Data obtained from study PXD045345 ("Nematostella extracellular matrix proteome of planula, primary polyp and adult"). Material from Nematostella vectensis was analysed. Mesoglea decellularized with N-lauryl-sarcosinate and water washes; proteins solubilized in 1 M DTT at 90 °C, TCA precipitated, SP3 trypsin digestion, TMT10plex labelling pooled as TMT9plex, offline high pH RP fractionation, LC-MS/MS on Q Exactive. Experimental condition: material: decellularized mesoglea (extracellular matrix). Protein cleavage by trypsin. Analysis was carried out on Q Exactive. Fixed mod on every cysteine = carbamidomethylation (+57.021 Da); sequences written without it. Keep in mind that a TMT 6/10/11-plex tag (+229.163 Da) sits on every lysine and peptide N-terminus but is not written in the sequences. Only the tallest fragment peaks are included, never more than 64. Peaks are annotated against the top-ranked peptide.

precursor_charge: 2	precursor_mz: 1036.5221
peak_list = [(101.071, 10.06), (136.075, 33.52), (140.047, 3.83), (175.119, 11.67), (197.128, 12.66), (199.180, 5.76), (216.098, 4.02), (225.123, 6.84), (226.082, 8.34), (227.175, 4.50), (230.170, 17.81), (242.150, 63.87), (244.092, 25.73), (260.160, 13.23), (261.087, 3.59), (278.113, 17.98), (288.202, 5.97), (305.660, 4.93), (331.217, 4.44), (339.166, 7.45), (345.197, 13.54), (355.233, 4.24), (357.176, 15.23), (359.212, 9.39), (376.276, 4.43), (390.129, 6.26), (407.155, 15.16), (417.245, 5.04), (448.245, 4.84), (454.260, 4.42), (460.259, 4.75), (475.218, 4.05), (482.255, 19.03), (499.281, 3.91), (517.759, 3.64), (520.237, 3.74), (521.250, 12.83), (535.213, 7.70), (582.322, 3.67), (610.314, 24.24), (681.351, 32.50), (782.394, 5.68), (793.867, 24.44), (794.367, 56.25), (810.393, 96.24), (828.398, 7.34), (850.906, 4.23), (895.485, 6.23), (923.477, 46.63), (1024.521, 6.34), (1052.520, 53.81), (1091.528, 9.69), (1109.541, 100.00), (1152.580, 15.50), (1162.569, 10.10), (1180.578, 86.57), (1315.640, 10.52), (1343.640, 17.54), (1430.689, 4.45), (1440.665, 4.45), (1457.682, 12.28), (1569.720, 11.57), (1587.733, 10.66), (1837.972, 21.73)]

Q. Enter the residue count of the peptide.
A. Peptide length = 16 residues.

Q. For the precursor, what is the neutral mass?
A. 2071.030 Da, the result of (m/z minus 1.00728) times 2.

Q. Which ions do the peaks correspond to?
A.
260.160 → y2
345.197 → b1
482.255 → b2
610.314 → b3
681.351 → b4
810.393 → b5
923.477 → b6
1052.520 → b7
1109.541 → b8
1180.578 → b9
1343.640 → b10
1457.682 → b11
793.867 → b12++
242.150 → y2-H2O
355.233 → y3-H2O
1091.528 → b8-H2O
1162.569 → b9-H2O
1440.665 → b11-NH3
454.260 → a2
582.322 → a3
782.394 → a5
895.485 → a6
1024.521 → a7
1152.580 → a9
1315.640 → a10
199.180 → int LL-CO
216.098 → int NE-CO
226.082 → int NE-H2O
227.175 → int LL
244.092 → int NE
278.113 → int YN
339.166 → int NEL-H2O
357.176 → int NEL
407.155 → int YNE
520.237 → int YNEL
101.071 → Q immonium
136.075 → Y immonium
230.170 → tag ion

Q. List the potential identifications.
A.
1) DHQAELEGAYNELLQL, high, 90%

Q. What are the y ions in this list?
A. y2.